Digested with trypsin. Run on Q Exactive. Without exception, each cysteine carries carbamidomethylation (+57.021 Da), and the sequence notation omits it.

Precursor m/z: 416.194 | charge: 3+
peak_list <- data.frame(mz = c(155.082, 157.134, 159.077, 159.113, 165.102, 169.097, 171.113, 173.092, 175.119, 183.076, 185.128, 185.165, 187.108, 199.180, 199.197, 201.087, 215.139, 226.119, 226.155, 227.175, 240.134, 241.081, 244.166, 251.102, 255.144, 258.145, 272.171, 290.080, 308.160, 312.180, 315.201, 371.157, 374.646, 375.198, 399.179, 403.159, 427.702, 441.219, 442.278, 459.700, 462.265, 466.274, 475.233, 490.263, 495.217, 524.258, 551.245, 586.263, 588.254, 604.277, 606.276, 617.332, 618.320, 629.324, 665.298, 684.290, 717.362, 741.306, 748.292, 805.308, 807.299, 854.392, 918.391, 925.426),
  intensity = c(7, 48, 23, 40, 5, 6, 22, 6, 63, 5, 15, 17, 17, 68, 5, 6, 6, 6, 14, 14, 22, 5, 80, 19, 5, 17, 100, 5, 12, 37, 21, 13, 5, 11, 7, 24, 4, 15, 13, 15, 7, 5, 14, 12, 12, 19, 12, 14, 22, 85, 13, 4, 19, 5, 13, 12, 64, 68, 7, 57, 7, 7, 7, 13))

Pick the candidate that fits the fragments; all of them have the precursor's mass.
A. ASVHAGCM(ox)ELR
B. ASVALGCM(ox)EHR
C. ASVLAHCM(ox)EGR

Candidate B: ASVALGCM(ox)EHR.

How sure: 0.99
Assigned peaks:
159.077	b2
175.119	y1
240.134	b3-H2O
258.145	b3
312.180	y2
371.157	y6-CH4SO^2
374.646	y5^2
403.159	y6^2
427.702	y7-CH4SO^2
441.219	y3
459.700	y7^2
495.217	y8^2
524.258	y4-CH4SO
588.254	y4
684.290	y5-CH4SO
741.306	y6-CH4SO
748.292	y5
805.308	y6
854.392	y7-CH4SO
918.391	y7
925.426	y8-CH4SO